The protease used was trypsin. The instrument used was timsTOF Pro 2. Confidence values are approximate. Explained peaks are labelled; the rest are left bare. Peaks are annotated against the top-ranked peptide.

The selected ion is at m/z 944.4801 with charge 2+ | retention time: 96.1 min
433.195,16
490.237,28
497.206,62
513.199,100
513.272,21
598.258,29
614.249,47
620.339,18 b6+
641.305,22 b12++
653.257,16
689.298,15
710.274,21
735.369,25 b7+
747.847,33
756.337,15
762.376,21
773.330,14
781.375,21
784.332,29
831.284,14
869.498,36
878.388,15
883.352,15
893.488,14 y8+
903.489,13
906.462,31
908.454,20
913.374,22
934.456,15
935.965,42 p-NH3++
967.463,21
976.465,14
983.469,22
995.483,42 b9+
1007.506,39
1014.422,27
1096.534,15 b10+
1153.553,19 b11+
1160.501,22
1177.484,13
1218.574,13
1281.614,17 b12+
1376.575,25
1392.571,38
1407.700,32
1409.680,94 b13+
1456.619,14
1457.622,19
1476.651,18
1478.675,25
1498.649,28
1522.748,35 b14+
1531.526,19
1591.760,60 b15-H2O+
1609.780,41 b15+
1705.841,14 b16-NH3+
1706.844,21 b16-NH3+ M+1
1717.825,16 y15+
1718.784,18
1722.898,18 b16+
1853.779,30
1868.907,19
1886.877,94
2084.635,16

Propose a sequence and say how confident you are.
AVTGYKDPYTGQQISLF
Confidence in the match: high, 99%
Alternatives: none